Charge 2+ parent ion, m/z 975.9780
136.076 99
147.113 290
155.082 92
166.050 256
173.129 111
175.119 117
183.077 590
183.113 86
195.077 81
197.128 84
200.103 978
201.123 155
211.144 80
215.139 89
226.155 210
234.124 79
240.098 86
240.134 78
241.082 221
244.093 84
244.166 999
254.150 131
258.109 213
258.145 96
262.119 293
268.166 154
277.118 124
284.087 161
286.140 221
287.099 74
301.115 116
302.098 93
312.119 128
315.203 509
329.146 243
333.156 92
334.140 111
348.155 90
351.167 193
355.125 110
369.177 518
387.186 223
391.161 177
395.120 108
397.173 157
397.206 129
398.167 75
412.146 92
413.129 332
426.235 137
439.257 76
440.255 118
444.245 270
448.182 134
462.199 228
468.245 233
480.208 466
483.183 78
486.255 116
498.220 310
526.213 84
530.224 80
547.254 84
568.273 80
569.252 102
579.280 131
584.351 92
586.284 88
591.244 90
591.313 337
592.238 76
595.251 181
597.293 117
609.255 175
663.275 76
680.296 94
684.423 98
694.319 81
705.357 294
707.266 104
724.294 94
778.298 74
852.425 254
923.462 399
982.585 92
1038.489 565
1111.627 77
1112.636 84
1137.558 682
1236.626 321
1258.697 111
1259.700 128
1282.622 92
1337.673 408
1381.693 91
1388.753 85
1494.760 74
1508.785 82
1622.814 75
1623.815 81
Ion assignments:
ion	m/z
y2	244.166
b2	200.103
y10	1137.558
b2-NH3	183.077
y9	1038.489
y3	315.203
y12	1337.673
y8	923.462
y5	591.313
y11	1236.626
y6	705.357
internal FN	262.119
y1	147.113
y4	444.245
y7	852.425
b3	329.146
internal NFEA	462.199
internal N(deam)GLT	387.186
internal N(deam)GL	286.140
internal QE	258.109
y2-H2O	226.155
internal NFE	391.161
internal EN(deam)G-H2O	284.087
internal TV	201.123
y4-H2O	426.235
internal DAFN	448.182
b3-NH3	312.119
internal FE	277.118
internal DAF	334.140
internal TV-CO	173.129
internal EN(deam)G	302.098
internal AFN	333.156
internal FEA	348.155
internal LT	215.139
internal TV-H2O	183.113
internal QE-H2O	240.098
internal LT-H2O	197.128
y15 13C	1623.815
internal FN-CO	234.124
b5-H2O	483.183
y15	1622.814
Proposed peptide: AQEN(deam)GLTVVDAFNFEAPK
Probability: 95%
Chemical formula: C87H131N21O30; Precursor mass error: +2.2 ppm; Explained intensity: 58%; Order taken from the database: A1-Q2, N4-L6

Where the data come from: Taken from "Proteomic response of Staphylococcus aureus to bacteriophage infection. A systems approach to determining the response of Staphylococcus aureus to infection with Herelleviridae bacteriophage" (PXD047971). The sample material stems from Staphylococcus aureus. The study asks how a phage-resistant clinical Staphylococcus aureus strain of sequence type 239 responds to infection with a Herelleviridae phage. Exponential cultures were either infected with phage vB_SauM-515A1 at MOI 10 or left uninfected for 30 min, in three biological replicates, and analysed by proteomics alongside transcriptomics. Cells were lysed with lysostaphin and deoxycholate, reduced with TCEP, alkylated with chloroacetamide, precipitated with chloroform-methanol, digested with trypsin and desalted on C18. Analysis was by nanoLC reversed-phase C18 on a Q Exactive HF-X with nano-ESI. Digestion: trypsin.